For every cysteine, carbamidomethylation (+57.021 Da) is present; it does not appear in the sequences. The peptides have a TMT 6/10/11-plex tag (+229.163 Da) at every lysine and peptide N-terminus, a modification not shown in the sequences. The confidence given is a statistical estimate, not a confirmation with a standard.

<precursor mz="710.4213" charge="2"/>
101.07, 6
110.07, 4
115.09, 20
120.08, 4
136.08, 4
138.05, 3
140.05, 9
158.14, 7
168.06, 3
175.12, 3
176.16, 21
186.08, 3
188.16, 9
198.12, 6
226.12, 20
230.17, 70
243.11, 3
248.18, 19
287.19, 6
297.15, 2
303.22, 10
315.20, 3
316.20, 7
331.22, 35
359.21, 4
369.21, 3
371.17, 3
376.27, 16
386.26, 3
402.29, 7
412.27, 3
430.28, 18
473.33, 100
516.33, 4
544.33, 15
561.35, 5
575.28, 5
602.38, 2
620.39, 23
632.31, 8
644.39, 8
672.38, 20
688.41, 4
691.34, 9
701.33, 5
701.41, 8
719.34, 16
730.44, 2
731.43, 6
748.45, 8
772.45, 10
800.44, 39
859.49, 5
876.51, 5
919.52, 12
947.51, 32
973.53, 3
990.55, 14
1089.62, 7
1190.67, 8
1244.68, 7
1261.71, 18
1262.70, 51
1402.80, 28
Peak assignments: 101.07: immonium Q | 120.08: immonium F | 230.17: cleaved tag | 243.11: internal NQ | 303.22: a1 | 331.22: b1 | 371.17: internal NQQ | 376.27: y1 | 402.29: a2 | 412.27: b2-H2O | 430.28: b2 | 473.33: y2 | 516.33: a3 | 544.33: b3 | 602.38: y3-H2O | 620.39: y3 | 644.39: a4 | 672.38: b4 | 701.41: parent-H2O^2 | 730.44: y4-H2O | 731.43: y4-NH3 | 748.45: y4 | 772.45: a5 | 800.44: b5 | 859.49: y5-NH3 | 876.51: y5 | 919.52: a6 | 947.51: b6 | 973.53: y6-NH3 | 990.55: y6 | 1089.62: y7
First choice: TVNQQFPK
Certainty: secure, 99%
Mods: only the fixed ones | Chemical formula: C59[13C]8H108N14[15N]2O17 | Mass error: -0.5 ppm | Bond coverage: 7 of 7 | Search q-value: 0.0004 | Protein's organism: Nematostella vectensis | Precursor neutral mass: 1418.828 Da

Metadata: Sample species: Nematostella vectensis. Conditions of this sample: material: decellularized mesoglea (extracellular matrix). Cleaved with trypsin. MS/MS acquired on Q Exactive.